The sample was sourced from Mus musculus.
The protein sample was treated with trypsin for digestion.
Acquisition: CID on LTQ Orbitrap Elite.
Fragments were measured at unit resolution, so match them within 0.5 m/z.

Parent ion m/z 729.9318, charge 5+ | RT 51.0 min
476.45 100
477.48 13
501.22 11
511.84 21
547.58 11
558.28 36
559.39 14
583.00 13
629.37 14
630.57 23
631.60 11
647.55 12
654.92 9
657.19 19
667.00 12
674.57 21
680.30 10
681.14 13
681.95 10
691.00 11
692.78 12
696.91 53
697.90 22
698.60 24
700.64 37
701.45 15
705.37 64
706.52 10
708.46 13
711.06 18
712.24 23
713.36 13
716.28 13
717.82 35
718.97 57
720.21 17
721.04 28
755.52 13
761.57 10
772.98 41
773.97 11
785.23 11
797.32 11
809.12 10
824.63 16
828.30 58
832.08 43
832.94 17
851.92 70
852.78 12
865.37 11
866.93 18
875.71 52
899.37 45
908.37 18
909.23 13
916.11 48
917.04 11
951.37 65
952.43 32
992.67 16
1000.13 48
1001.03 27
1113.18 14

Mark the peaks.
501.22	y(5)
558.28	y(6)
559.39	y(6) isotope
583.00	y(14)++
629.37	y(7)
654.92	b(12)++
700.64	y(8)
701.45	y(8) isotope
718.97	b(13)++
797.32	y(9)
824.63	y(18)++
832.08	b(15)++
866.93	b(17)-H3PO4++
908.37	b(8) or y(20)++
916.11	b(17)++
951.37	y(11)
952.43	y(11) isotope
992.67	y(22)++
1000.13	b(19)++
1113.18	b(21)++

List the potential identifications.
  AEPEKS(+79.97)EGAAEEQPEPAPAPEQEAAAPGPAAGGEAPK (firm)